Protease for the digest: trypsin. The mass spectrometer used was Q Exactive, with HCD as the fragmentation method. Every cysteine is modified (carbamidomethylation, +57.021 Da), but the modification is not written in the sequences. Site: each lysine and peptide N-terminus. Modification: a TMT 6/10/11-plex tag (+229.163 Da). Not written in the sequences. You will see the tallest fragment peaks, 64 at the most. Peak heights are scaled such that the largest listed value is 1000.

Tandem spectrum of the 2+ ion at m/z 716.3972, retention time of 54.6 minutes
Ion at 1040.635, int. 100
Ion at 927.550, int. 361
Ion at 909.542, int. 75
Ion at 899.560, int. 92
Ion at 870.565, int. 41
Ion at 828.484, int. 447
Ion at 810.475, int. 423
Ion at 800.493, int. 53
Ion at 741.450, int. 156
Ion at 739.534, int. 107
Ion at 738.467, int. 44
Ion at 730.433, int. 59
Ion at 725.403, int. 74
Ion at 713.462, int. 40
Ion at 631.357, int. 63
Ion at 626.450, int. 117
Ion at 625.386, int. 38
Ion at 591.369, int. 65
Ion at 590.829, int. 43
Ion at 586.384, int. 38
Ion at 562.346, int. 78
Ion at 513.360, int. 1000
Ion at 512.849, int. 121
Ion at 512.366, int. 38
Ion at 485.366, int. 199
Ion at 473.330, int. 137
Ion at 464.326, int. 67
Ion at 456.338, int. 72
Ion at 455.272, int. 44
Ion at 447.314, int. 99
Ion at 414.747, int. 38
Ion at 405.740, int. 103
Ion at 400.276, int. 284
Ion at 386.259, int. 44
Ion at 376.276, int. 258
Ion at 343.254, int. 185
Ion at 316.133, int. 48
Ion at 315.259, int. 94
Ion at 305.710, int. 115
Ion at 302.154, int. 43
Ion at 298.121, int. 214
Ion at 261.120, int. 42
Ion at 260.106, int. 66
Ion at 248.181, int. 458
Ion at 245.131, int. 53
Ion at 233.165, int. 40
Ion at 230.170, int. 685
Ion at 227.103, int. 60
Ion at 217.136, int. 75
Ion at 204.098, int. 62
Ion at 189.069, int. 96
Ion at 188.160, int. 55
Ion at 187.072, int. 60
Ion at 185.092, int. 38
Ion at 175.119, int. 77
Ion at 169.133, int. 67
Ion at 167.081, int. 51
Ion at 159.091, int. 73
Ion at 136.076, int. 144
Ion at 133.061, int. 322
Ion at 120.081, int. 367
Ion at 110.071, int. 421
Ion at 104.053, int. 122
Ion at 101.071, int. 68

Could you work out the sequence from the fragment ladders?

The precursor's neutral mass is 1430.780 Da, given m/z 716.3972 and charge 2+.

y series, C-terminal end first, starting from the mass of water plus a proton (19.018):
y1 133.061: +114.043 = N
y2 204.098: +71.037 = A
y3 261.120: +57.022 = G
Difference between MH+ and the last y ion: 1170.67 = unidentified residues

From the N-terminus, the b series, with one proton (1.007) as its origin:
b1 343.254: +342.247 = L/I with the terminal +229.16
b2 400.276: +57.022 = G
b3 513.360: +113.084 = L/I
b5 741.450: +228.090 = a mass that would fit M + P, or N + N
b6 828.484: +87.034 = S
b7 927.550: +99.066 = V
b8 1040.635: +113.085 = L/I

Between the cleavages of b 1040.635 and y 261.120, by the precursor mass: 131.04 = M

Sequence with mass gaps: LGL(228.090 Da)SVLMGAN. Any L could be I.

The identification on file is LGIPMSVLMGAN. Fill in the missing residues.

Gap 228.090 -> PM (228.093)
Peptide mass: 1430.783 Da (calculated).

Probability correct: 0.99
What each peak is:
M immonium	104.053
y1	133.061
y2-NH3	187.072
int. MG	189.069
y2	204.098
int. LM-CO	217.136
tag ion	230.170
int. LM	245.131
int. MGA	260.106
y3	261.120
int. PMS-H2O	298.121
int. LMG	302.154
a1	315.259
int. PMS	316.133
b1	343.254
b2	400.276
a3	485.366
b3	513.360
a5	713.462
b5	741.450
a6	800.493
b6-H2O	810.475
b6	828.484
a7	899.560
b7-H2O	909.542
b7	927.550
b8	1040.635